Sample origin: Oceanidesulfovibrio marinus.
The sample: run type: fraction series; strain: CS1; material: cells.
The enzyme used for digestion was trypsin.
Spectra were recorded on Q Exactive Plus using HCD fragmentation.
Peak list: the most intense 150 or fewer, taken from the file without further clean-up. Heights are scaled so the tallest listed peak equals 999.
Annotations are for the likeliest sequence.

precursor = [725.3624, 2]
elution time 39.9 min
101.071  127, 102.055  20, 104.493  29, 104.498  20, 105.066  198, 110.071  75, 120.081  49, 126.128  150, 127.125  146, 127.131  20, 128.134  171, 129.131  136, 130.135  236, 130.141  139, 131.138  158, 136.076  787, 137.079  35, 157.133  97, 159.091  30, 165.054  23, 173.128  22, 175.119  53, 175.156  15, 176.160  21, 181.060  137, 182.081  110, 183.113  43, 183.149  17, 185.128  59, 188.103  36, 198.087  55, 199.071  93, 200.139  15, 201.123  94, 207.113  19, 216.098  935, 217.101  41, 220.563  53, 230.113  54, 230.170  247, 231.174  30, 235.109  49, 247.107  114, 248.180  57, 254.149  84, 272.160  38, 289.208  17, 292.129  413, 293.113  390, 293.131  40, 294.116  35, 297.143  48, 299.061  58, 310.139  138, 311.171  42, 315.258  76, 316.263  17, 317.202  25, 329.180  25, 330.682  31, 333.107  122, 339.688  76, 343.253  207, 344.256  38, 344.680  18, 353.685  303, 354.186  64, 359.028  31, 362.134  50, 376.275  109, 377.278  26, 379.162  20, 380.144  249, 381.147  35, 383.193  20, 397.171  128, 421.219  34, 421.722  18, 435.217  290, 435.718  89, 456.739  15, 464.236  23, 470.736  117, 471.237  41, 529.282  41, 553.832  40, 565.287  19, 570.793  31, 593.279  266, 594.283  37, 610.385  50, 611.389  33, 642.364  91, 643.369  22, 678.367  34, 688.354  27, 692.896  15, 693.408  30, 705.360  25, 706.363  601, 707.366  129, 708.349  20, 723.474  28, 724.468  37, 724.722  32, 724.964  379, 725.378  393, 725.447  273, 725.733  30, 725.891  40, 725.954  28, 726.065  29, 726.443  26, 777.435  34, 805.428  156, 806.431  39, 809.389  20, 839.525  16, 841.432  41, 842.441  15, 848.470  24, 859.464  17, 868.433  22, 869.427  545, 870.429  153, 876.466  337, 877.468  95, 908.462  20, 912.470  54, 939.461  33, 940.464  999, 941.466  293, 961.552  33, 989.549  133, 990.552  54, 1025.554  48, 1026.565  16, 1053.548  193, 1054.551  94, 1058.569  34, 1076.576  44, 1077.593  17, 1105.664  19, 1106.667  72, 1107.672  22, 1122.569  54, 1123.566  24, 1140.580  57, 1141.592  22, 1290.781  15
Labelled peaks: y1+ +Y at 182.081; y2+ +Q at 310.139; y3+ +S at 397.171; b1+ +[+229.1629]-S at 317.202; b2+ +M[+15.9949] at 464.236; b3+ +E at 593.279; b4+ +L at 706.363; b5+ +Y at 869.427; b6+ +A at 940.464; b7+ +I at 1053.548; b8+ +S at 1140.580; y2-H2O+ at 292.129; y2-NH3+ at 293.113; y3-H2O+ at 379.162; y3-NH3+ at 380.144; b3-CH4SO+ at 529.282; b4-CH4SO+ at 642.364; b4-H2O+ at 688.354; b5-CH4SO+ at 805.428; b6-CH4SO+ at 876.466; b7-CH4SO+ at 989.549; b8-CH4SO+ at 1076.576; b8-H2O+ at 1122.569; a1+ at 289.208; a3+ at 565.287; a4+ at 678.367; a5+ at 841.432; a6+ at 912.470; a7+ at 1025.554; internal AI-CO at 157.133; internal IS-CO at 173.128; internal IS-H2O at 183.113; internal AI at 185.128; internal SQ-CO at 188.103; internal SQ-H2O at 198.087; internal IS at 201.123; internal YA-CO at 207.113; internal SQ at 216.098; internal YA at 235.109; internal AIS-H2O at 254.149; internal AIS at 272.160; internal ISQ-H2O at 311.171; internal ISQ at 329.180; immonium Q at 101.071; immonium E at 102.055; immonium Y at 136.076; tag ion at 230.170; reporter ion at 126.128; reporter ion at 127.125; reporter ion at 127.131; reporter ion at 128.134; reporter ion at 129.131; reporter ion at 130.135; reporter ion at 130.141; reporter ion at 131.138; immonium Y M+1 at 137.079; internal SQ M+1 at 217.101; tag ion M+1 at 231.174; y2-H2O+ M+1 at 293.131; y2-NH3+ M+1 at 294.116; y3-NH3+ M+1 at 381.147; b3+ M+1 at 594.283; b4-CH4SO+ M+1 at 643.369; b4+ M+1 at 707.366; b5-CH4SO+ M+1 at 806.431; a5+ M+1 at 842.441; b5+ M+1 at 870.429; b6-CH4SO+ M+1 at 877.468; b6+ M+1 at 941.466; b7-CH4SO+ M+1 at 990.552; a7+ M+1 at 1026.565; b7+ M+1 at 1054.551; b8-H2O+ M+1 at 1123.566; b8+ M+1 at 1141.592
Peptide call: [+229.1629]-SM[+15.9949]ELYAISQY - 99%
Modified residues: a TMT 6/10/11-plex tag on the N-terminus and oxidation on M2
Molecular formula: C62[13C]4H101N12[15N]O21S
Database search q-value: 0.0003
From protein: Bacterioferritin (DQK91_16975, A0A6P1ZEG7)
Position in protein: 19-28
Precursor neutral mass: 1448.710 Da
Residues the ladder does not order: none